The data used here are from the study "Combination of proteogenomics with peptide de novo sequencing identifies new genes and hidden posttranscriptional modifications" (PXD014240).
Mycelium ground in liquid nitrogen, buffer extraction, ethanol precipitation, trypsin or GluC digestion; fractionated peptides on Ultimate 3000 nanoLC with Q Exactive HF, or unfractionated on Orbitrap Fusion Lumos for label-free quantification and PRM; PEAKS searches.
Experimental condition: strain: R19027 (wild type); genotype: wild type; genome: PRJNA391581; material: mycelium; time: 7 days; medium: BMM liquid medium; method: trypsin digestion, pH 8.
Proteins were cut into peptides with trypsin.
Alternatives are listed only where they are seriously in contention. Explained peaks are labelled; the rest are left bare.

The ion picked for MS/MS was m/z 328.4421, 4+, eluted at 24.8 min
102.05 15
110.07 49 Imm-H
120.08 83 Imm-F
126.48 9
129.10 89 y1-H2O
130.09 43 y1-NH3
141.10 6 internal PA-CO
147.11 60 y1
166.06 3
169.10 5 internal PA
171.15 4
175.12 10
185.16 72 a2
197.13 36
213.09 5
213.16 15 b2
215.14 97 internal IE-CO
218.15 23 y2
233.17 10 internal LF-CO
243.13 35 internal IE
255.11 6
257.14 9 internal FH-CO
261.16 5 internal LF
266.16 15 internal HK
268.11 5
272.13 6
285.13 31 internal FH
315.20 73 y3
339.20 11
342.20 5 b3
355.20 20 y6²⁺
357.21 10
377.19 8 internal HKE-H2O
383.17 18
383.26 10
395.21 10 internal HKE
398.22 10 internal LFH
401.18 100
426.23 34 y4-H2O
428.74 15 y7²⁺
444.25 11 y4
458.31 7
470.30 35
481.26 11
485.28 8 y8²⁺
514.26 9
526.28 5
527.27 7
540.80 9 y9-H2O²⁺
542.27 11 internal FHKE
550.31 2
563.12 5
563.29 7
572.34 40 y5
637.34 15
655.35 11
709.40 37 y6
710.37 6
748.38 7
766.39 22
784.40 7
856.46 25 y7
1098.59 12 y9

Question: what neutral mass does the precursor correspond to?
Evaluating 4 × (m/z − 1.00728) gives 1309.739 Da.

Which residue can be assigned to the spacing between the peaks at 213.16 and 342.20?
That is a gap of 129.04, so it matches glutamate (E) (residue mass 129.04).

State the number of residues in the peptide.
Length: 11 residues.

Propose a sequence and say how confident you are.
* VIELFHKEPAK (prob. 0.99)